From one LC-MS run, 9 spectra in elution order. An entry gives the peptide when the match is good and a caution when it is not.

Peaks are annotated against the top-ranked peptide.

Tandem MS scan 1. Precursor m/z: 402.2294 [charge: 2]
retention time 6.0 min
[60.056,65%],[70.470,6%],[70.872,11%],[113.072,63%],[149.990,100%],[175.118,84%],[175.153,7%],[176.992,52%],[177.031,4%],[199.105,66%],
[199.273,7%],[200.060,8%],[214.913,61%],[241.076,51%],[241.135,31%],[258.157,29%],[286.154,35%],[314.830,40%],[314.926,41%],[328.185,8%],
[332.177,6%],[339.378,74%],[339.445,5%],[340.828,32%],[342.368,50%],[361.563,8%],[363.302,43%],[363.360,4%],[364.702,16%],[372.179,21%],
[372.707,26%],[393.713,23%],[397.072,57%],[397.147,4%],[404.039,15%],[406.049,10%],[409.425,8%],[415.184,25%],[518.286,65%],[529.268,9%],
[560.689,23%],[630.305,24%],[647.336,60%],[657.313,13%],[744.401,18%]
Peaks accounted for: no ion series assigned
Rank 1: no confident match
Measured neutral mass: 802.444 Da

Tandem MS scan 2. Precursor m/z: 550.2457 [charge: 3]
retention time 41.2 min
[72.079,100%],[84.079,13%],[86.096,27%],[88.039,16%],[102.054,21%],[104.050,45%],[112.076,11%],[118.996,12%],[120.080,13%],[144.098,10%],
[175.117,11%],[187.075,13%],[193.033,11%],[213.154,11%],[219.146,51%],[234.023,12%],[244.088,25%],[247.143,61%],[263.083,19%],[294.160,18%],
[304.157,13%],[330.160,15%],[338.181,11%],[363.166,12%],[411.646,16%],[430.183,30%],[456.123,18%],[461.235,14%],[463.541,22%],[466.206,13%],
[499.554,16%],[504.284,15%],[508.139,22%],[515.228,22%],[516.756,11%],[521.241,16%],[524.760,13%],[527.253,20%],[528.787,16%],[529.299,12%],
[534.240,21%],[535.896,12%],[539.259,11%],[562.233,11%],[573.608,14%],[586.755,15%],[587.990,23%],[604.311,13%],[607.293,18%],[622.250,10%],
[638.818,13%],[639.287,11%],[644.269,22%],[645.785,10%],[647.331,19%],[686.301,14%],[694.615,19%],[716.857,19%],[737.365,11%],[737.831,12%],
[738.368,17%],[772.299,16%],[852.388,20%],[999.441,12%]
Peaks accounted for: no ion series assigned
Rank 1: no reliable match
Measured neutral mass: 1647.715 Da

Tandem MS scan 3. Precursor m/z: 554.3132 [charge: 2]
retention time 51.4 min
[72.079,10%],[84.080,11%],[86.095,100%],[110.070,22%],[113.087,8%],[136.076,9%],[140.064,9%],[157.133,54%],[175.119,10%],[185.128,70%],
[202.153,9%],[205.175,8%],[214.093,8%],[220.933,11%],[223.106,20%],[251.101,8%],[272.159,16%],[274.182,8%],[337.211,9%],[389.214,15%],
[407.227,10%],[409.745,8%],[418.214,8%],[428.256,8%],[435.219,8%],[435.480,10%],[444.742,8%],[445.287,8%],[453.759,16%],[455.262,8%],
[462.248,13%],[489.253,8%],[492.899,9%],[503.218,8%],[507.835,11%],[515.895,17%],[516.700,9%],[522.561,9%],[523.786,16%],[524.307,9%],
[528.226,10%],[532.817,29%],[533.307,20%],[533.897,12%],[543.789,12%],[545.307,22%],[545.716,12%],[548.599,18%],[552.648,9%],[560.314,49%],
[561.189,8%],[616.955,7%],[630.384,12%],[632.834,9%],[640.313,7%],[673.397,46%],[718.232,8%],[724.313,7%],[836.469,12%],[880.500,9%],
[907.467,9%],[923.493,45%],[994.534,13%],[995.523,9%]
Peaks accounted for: no ion series assigned
Rank 1: unassigned
Measured neutral mass: 1106.612 Da

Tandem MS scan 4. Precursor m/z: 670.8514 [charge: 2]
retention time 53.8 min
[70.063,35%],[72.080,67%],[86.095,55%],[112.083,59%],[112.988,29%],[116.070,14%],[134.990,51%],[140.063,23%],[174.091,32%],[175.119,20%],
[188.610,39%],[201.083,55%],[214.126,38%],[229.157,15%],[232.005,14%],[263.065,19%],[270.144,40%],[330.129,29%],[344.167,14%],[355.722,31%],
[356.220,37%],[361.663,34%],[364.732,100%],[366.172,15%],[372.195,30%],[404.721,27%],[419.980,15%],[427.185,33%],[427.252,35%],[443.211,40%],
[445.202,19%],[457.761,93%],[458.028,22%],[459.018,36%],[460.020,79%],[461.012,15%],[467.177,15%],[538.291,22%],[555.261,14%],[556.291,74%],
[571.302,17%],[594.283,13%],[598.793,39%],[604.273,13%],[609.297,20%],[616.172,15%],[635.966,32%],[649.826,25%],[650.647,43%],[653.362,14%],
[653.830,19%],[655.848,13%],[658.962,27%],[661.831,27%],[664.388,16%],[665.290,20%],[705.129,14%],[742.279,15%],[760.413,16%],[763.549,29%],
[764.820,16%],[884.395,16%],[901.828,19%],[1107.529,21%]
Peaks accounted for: no ion series assigned
Rank 1: none found
Measured neutral mass: 1339.688 Da

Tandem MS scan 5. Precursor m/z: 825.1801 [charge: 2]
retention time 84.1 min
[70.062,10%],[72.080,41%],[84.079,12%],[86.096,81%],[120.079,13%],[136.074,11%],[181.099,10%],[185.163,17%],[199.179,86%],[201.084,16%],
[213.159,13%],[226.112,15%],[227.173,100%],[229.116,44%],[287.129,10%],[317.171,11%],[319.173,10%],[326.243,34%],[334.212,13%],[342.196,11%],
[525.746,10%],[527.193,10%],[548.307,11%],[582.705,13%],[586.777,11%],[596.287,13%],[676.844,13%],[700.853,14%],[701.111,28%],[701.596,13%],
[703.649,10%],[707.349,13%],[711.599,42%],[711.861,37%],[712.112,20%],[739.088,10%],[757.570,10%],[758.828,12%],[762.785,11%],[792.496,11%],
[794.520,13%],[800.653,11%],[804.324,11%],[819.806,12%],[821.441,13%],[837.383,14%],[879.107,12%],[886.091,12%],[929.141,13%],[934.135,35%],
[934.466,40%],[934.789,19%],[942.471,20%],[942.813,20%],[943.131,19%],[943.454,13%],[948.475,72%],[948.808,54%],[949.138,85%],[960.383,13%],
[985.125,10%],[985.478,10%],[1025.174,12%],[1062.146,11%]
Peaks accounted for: no ion series assigned
Rank 1: no reliable match
Measured neutral mass: 1648.346 Da

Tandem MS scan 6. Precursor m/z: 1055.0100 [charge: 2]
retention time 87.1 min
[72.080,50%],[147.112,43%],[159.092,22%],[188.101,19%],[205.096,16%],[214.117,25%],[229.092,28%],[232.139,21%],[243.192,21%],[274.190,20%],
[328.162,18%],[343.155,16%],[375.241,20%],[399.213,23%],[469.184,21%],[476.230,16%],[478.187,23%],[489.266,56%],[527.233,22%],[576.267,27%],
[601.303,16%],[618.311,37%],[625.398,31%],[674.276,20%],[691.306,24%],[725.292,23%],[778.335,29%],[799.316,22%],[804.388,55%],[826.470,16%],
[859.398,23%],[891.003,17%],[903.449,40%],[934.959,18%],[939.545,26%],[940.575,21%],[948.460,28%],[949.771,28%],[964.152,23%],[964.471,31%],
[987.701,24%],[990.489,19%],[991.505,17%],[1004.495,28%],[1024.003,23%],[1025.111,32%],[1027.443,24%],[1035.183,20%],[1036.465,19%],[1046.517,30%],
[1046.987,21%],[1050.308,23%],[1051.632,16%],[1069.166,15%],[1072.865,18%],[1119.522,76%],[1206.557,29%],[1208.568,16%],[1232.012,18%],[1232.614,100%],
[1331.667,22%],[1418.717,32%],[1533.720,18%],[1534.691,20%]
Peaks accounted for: no ion series assigned
Rank 1: unknown
Measured neutral mass: 2108.005 Da

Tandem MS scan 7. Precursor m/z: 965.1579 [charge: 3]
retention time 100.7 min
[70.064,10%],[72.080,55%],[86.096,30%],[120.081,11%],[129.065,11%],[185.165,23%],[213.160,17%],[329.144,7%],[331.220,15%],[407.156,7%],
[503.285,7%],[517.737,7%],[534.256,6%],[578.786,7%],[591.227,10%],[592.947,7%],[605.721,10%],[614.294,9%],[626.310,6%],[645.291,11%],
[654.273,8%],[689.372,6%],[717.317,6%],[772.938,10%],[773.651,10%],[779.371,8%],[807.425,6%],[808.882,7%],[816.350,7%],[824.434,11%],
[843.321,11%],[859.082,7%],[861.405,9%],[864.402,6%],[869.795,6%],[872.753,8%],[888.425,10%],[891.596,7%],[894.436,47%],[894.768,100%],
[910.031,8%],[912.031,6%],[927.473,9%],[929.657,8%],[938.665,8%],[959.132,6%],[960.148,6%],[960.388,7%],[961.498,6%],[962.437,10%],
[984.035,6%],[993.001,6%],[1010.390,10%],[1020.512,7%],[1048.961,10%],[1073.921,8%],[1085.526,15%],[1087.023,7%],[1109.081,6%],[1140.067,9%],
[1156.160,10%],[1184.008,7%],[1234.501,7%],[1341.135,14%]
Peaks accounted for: 894.768: y23^3 13C; 72.080: Imm-V; 894.436: y23^3; 86.096: Imm-L/I; 185.165: a2; 213.160: b2; 331.220: y2; 824.434: b15^2; 70.064: Imm-P
Rank 1: IVPDDALGEPLEEIRTEVNELDDRR
How sure: low
Measured neutral mass: 2892.452 Da

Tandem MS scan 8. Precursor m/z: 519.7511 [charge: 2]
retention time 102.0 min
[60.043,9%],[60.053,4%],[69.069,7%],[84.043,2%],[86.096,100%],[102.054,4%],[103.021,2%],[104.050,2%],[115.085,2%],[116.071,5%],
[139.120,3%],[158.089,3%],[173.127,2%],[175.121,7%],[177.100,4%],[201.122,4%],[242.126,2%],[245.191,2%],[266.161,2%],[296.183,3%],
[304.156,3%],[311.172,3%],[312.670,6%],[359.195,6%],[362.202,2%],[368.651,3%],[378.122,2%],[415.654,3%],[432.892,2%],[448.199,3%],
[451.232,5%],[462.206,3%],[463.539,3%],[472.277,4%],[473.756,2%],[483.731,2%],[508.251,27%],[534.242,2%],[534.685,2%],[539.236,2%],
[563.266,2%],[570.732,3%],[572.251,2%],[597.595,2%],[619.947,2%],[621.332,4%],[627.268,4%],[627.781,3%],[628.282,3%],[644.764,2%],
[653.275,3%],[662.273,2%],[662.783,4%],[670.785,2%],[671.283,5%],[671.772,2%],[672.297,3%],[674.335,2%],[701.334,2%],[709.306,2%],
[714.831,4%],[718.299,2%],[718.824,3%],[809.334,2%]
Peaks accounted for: no ion series assigned
Rank 1: unknown
Measured neutral mass: 1037.488 Da

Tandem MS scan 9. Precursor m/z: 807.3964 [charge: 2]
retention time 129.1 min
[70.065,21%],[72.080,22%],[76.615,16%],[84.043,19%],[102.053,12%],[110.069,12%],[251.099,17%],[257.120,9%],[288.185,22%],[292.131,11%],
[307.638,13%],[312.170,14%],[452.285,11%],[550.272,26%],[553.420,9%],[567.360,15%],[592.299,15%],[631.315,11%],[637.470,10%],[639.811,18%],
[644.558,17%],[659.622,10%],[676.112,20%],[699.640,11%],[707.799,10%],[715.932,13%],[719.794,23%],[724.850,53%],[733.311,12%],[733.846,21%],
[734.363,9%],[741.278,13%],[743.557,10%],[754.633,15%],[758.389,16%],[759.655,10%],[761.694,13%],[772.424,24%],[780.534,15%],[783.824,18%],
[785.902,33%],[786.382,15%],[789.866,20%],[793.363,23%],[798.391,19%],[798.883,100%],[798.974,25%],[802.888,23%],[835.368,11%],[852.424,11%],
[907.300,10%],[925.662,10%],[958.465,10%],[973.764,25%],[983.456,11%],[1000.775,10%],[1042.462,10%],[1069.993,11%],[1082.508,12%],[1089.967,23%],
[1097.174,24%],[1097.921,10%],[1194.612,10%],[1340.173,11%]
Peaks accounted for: no ion series assigned
Rank 1: unknown
Measured neutral mass: 1612.778 Da

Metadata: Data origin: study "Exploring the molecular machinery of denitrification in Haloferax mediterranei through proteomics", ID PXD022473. The sample was obtained from Haloferax mediterranei ATCC 33500. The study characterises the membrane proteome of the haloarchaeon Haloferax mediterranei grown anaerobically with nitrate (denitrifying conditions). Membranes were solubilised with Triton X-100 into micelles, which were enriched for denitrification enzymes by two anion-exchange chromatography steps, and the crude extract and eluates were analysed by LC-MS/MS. Sample conditions: strain: R-4 (ATCC 33500); material: membrane fraction (detergent micelles); genotype: wild type; treatment: anaerobic with 50 mM nitrate (denitrifying); time: 6 days anaerobic incubation; medium: 20% salt water with 0.5% yeast extract; extract: Triton X-100 solubilised membrane proteins; method: reversed-phase peptide LC, positive ESI QTOF, Auto MS/MS. Cleavage enzyme: trypsin. Fragmentation mode: CID.